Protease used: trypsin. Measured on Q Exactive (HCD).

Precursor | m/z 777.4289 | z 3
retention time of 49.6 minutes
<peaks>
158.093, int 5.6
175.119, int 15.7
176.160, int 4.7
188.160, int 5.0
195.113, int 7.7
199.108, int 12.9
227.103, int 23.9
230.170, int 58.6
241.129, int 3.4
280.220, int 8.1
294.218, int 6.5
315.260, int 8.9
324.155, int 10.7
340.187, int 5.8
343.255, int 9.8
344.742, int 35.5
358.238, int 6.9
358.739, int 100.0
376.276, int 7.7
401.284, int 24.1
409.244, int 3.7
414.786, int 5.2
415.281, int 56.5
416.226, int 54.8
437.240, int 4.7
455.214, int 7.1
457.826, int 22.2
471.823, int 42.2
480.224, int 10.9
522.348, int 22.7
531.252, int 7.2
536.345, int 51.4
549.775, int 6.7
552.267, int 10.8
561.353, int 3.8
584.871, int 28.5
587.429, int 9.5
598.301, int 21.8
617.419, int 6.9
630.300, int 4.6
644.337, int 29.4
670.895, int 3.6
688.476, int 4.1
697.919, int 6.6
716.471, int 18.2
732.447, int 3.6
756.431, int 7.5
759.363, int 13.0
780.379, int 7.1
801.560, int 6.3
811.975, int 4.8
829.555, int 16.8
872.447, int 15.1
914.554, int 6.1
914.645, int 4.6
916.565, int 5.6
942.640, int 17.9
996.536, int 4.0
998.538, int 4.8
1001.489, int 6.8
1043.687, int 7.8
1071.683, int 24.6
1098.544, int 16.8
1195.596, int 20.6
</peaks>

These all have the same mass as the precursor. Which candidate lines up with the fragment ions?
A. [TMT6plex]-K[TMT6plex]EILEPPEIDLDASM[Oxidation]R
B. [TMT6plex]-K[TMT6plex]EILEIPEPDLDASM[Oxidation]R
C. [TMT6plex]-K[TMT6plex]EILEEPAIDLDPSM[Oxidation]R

Option: A; peptide: [TMT6plex]-K[TMT6plex]EILEPPEIDLDASM[Oxidation]R. Counting the matched b and y ions gives 16 for A, 14 for B and 12 for C.

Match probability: 99%
Marked peaks:
- y1-NH3, 158.093
- y1, 175.119
- int PP, 195.113
- int EP-CO, 199.108
- int EP, 227.103
- tag ion, 230.170
- b1++, 294.218
- int EPP, 324.155
- int LEP, 340.187
- b2++, 358.739
- b3++, 415.281
- y4-CH4SO, 416.226
- int LEPP, 437.240
- int PEID, 455.214
- b4++, 471.823
- y4, 480.224
- y5-CH4SO, 531.252
- b5++, 536.345
- int PPEID, 552.267
- b6++, 584.871
- b1, 587.429
- y11-CH4SO++, 598.301
- y11++, 630.300
- y6-CH4SO, 644.337
- a2, 688.476
- b8++, 697.919
- b2, 716.471
- y7-CH4SO, 759.363
- a3, 801.560
- b10++, 811.975
- b3, 829.555
- y8-CH4SO, 872.447
- a4, 914.645
- b4, 942.640
- y9-CH4SO, 1001.489
- a5, 1043.687
- b5, 1071.683
- y10-CH4SO, 1098.544
- y11-CH4SO, 1195.596